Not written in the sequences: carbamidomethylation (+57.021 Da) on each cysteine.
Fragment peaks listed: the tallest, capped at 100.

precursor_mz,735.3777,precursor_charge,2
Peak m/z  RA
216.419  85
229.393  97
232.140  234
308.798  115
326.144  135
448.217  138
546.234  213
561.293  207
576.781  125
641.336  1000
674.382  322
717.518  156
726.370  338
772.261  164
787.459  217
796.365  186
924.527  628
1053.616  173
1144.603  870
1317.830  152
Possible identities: {"STHGYHIILSEGR": "confident, 99%"}
Modifications: none; Molecular formula: C64H100N20O20; Theoretical neutral mass: 1468.7423 Da; Share of listed intensity explained: 81%; Source protein: Peptidyl-prolyl cis-trans isomerase (At1g26550, A0A178WE75); Taxon: Arabidopsis thaliana; Measured neutral mass: 1468.741 Da
Fragment assignments: 232.140 is y2, 326.144 is b3, 448.217 is y4, 546.234 is b5, 561.293 is y5, 641.336 is y11++, 674.382 is y6, 726.370 is parent-H2O++, 787.459 is y7, 796.365 is b7, 924.527 is y8, 1144.603 is y10

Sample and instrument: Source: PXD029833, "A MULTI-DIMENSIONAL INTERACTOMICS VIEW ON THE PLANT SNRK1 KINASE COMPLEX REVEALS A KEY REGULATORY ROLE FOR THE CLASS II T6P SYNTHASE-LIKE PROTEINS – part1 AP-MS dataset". The sample derives from Arabidopsis thaliana. The peptides result from digestion with trypsin.